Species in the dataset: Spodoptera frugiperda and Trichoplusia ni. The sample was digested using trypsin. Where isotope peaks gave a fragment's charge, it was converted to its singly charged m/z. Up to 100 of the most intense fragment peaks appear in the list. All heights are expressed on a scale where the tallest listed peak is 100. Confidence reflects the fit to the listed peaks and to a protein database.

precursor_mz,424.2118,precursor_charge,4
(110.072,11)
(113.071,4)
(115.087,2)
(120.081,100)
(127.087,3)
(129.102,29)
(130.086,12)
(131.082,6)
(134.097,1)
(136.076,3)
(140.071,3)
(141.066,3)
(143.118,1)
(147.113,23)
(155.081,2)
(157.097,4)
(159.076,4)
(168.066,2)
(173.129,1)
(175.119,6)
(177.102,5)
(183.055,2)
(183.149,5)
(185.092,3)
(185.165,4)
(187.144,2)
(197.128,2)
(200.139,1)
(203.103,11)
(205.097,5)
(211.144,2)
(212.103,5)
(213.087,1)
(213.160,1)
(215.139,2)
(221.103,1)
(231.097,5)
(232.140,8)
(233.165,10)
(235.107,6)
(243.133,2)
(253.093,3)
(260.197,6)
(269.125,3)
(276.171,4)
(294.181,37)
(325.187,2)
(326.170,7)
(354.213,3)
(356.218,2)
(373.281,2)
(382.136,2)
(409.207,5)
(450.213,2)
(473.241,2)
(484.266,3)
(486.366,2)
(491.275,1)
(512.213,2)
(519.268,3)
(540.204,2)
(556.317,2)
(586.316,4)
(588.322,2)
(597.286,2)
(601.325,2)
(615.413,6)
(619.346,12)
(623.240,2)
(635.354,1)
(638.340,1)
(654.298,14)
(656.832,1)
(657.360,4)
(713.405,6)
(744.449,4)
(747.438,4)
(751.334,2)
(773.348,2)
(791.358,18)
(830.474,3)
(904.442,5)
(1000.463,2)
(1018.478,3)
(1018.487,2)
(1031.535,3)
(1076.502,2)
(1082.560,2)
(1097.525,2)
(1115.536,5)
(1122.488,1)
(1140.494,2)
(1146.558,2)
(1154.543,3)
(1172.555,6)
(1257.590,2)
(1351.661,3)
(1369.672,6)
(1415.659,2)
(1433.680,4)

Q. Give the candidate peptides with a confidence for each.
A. IFGTEDHM(+15.99)KPIDFK, 99%

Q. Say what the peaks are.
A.
- 110.072: Imm-H
- 120.081: Imm-F
- 129.102: y1-18
- 130.086: y1-17
- 131.082: internal-GT-28
- 141.066: internal-GT-18
- 147.113: y1
- 159.076: internal-GT
- 177.102: internal-FG-28
- 183.149: internal-PI-28
- 203.103: internal-TE-28
- 205.097: internal-FG
- 211.144: internal-PI
- 213.087: internal-TE-18
- 231.097: internal-TE
- 233.165: a2
- 253.093: internal-DH
- 276.171: y2-18
- 294.181: y2
- 326.170: internal-PID
- 382.136: internal-EDH
- 409.207: y3
- 473.241: internal-PIDF
- 619.346: y5
- 747.438: y6
- 830.474: y7-64
- 1031.535: y8
- 1082.560: y9-64
- 1146.558: y9
- 1154.543: b10-18
- 1172.555: b10
- 1257.590: y10-18
- 1369.672: y12-64
- 1415.659: y12-18
- 1433.680: y12

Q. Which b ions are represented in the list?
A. b10.

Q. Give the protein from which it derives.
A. Large ribosomal subunit protein mL44 (LOC118274718, A0A9R0DTV3, Spodoptera frugiperda), residues 291 to 304 (shared; other genes: 1).

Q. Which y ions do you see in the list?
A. y1, y2, y3, y5, y6, y8, y9 and y12.